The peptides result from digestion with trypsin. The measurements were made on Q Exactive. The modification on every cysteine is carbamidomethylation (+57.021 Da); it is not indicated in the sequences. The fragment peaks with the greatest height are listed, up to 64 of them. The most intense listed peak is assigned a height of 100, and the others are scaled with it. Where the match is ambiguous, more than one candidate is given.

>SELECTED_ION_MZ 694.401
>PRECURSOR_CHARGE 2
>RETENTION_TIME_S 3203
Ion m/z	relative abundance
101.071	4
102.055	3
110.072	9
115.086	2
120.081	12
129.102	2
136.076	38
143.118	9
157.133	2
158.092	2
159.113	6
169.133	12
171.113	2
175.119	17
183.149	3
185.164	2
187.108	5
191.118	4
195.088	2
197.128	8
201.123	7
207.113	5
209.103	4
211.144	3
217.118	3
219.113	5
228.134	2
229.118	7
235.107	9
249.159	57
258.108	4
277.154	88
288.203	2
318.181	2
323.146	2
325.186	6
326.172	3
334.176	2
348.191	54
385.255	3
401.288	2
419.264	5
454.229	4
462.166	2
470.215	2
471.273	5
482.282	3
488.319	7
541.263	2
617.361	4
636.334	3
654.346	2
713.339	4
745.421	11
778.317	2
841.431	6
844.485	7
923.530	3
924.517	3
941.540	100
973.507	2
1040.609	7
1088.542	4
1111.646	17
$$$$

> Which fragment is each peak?
175.12 = y1, 288.20 = y2, 401.29 = y3, 488.32 = y4, 617.36 = y5, 745.42 = y6, 844.49 = y7, 941.54 = y8, 471.27 = y8²⁺, 1040.61 = y9, 1111.65 = y10, 277.15 = b2, 348.19 = b3, 158.09 = y1-NH3, 923.53 = y8-H2O, 924.52 = y8-NH3, 249.16 = a2, 143.12 = int. AV-CO, 169.13 = int. VP-CO, 171.11 = int. AV, 197.13 = int. VP, 201.12 = int. SL, 207.11 = int. YA-CO, 228.13 = int. VQ, 235.11 = int. YA, 258.11 = int. QE, 325.19 = int. PVQ, 334.18 = int. YAV, 454.23 = int. PVQE, 541.26 = int. PVQES, 654.35 = int. PVQESL, 101.07 = imm. Q, 102.06 = imm. E, 136.08 = imm. Y

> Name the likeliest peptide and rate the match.
LYAVPVQESLIR, near certain

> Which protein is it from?
IMP dehydrogenase related 2 (Synpcc7942_1831, Q31M58), residues 109 to 120 (other genes whose proteins hold it: 1).

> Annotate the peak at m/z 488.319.
The peak at m/z 488.319 is y4: the last 4 residues (SLIR), charge 1+.

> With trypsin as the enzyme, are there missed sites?
No missed cleavages.